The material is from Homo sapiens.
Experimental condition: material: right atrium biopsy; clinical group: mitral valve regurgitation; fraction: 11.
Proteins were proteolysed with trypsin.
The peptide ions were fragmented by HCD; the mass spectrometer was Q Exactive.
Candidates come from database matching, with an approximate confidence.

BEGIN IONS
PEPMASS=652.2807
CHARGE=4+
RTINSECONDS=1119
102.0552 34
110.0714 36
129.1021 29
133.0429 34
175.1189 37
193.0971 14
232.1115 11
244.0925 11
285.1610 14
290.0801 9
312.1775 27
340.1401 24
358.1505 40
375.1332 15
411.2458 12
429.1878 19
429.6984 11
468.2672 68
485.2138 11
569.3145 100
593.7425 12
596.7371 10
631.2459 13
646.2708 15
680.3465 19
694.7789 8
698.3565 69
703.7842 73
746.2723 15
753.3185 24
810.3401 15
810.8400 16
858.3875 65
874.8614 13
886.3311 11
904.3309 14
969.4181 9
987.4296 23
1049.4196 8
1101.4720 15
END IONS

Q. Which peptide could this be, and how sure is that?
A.
1. GYHASDDGTKC[Carbamidomethyl]VDVNEC[Carbamidomethyl]ETGVHR - 0.99

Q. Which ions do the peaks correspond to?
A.
102.0552	imm E
110.0714	imm H
133.0429	imm C(cam)
175.1189	y1
193.0971	a2
244.0925	internal-NE
285.1610	y5^2
290.0801	internal-EC[Carbamidomethyl]
312.1775	y2
340.1401	b3-H2O
358.1505	b3
375.1332	internal-C[Carbamidomethyl]VD
411.2458	y3
429.1878	b4
429.6984	y7^2
468.2672	y4
485.2138	y8-H2O^2
569.3145	y5
596.7371	b11^2
631.2459	b6
646.2708	b12^2
680.3465	y6-H2O
694.7789	b13-H2O^2
698.3565	y6
703.7842	b13^2
746.2723	b7
753.3185	b14^2
810.3401	b15^2
810.8400	b15^2 M+1
858.3875	y7
874.8614	b16^2
886.3311	b9-H2O
969.4181	y8-H2O
987.4296	y8
1101.4720	y9

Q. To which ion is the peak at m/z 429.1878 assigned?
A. Ion b4 is the peak at m/z 429.1878: the first 4 residues (GYHA), charge 1+.

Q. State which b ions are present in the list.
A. b3, b4, b6, b7, b11, b12, b13, b14, b15 and b16.

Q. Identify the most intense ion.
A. The signal at m/z 569.3145 corresponds to y5, namely the last 5 residues (TGVHR), charge 1+.

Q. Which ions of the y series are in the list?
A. y1, y2, y3, y4, y5, y6, y7, y8 and y9.